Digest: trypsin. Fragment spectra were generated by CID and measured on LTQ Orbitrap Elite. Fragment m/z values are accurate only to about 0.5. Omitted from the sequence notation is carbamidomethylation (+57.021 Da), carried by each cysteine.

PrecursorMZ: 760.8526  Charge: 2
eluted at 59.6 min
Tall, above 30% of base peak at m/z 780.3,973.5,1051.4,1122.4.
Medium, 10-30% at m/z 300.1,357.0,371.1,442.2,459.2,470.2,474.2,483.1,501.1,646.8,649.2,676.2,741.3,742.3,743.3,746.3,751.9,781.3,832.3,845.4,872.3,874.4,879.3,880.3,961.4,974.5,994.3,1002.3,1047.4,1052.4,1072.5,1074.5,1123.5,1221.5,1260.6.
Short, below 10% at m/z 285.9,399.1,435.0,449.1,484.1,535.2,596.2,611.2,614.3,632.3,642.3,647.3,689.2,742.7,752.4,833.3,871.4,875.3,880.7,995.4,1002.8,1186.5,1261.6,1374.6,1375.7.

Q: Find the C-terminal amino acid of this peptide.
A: K, lysine.

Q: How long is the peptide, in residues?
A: Peptide length = 15 residues.

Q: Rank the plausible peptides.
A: IDAVAGDVMNEAGMK (prob. 0.90)

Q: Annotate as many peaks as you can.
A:
535.2: y5
649.2: y6
780.3: y7
879.3: y8
994.3: y9
1051.4: y10
1122.4: y11
1221.5: y12
611.2: y12^2+
646.8: y13^2+
300.1: b3
399.1: b4
470.2: b5
642.3: b7
741.3: b8
872.3: b9
1186.5: b12
1374.6: b14
632.3: y6-17
371.1: a4
442.2: a5
614.3: a7
751.9: prec-18^2+
781.3: y7 M+1
995.4: y9 M+1
1052.4: y10 M+1
1123.5: y11 M+1
1375.7: b14 M+1